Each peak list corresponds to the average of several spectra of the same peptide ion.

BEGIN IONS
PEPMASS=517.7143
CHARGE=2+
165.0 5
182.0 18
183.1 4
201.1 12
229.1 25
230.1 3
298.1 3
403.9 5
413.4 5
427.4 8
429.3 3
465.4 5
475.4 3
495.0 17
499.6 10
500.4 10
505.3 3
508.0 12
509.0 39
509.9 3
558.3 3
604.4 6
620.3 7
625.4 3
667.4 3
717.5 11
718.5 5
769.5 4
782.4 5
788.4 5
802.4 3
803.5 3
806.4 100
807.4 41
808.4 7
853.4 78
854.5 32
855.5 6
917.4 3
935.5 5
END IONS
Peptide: VEWDHDAY (almost certain)
Modifications: none; Bonds covered: 7 of 7
Explained peaks: 182.0 (y1) | 505.3 (y4) | 620.3 (y5) | 806.4 (y6) | 403.9 (y6^2) | 935.5 (y7) | 229.1 (b2) | 667.4 (b5) | 782.4 (b6) | 853.4 (b7) | 788.4 (y6-18) | 917.4 (y7-18) | 201.1 (a2) | 509.0 (prec-18^2) | 807.4 (y6+i) | 854.5 (b7+i)

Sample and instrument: The sample is from Rattus norvegicus. Fragmented using CID. The fragment scans are low resolution (about ±0.5 m/z).